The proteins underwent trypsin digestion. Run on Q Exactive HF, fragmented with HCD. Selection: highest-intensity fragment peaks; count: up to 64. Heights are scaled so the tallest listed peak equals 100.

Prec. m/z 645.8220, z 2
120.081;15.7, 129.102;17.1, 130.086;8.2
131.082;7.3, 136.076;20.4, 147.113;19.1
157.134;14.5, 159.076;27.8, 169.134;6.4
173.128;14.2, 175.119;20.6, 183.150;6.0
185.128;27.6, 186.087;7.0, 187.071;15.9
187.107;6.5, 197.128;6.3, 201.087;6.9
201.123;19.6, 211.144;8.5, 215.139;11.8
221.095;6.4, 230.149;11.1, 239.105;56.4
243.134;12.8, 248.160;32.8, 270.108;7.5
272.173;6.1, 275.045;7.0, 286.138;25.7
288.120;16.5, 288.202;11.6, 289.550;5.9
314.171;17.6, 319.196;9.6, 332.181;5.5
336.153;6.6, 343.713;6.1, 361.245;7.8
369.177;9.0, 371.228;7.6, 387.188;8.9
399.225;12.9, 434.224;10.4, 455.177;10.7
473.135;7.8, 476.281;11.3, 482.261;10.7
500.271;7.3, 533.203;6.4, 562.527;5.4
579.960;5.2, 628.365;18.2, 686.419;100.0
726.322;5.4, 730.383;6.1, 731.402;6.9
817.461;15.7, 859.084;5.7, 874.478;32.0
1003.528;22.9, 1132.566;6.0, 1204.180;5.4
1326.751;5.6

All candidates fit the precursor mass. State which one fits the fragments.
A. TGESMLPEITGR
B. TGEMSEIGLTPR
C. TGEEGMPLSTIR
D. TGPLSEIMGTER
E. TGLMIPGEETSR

Result: C, TGEEGMPLSTIR. Match counts for b and y ions: 5 for A, 6 for B, 11 for C, 3 for D and 3 for E.

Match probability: 0.99
What each peak is: 175.119 [y1 +R]; 288.202 [y2 +I]; 476.281 [y4 +ST]; 686.419 [y6 +PL]; 343.713 [y6^2]; 817.461 [y7 +M]; 874.478 [y8 +G]; 1003.528 [y9 +E]; 1132.566 [y10 +E]; 159.076 [b2 +TG]; 288.120 [b3 +E]; 270.108 [b3-H2O]; 131.082 [a2]; 399.225 [int PLST]